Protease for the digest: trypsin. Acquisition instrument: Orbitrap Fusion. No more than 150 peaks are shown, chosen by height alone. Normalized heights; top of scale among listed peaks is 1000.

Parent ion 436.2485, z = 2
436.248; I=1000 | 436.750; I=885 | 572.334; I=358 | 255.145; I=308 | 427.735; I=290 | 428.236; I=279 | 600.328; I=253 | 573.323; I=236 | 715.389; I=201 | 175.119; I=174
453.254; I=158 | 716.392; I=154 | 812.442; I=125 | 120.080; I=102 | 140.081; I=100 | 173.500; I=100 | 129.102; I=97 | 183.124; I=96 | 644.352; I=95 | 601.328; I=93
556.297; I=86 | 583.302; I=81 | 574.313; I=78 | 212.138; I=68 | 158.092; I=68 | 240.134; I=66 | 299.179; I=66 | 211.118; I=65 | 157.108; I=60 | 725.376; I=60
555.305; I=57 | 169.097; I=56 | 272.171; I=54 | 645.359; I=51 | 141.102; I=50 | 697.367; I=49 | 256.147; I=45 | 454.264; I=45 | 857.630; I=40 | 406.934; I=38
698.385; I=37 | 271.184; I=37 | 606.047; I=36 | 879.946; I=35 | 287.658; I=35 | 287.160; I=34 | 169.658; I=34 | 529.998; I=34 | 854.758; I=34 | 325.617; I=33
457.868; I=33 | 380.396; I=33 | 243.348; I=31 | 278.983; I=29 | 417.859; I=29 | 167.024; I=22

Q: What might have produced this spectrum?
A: RAAPGFPR
Reliability: 0.99

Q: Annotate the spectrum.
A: Imm-F at 120.080, internal AP-28 at 141.102, y1-18 at 157.108, y1-17 at 158.092, internal AP at 169.097, y1 at 175.119, b2-17 at 211.118, internal AAP at 240.134, y2-17 at 255.145, y2-17 M+1 at 256.147, a3 at 271.184, y2 at 272.171, y5^2 at 287.160, b3 at 299.179, parent-17^2 at 427.735, parent-17^2 M+1 at 428.236, parent^2 at 436.248, parent^2 M+1 at 436.750, b5 at 453.254, y5-17 at 556.297, y5 at 573.323, b6-17 at 583.302, b6 at 600.328, b6 M+1 at 601.328, y6 at 644.352, y6 M+1 at 645.359, b7 at 697.367, y7 at 715.389, y7 M+1 at 716.392

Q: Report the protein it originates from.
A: Brevican core protein (Bcan, Q61361), residues 68 to 75.

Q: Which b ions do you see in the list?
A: b3, b5, b6 and b7.

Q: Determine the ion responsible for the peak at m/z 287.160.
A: The identity of the m/z 287.160 peak is y5^2: the last 5 residues (PGFPR), charge 2+.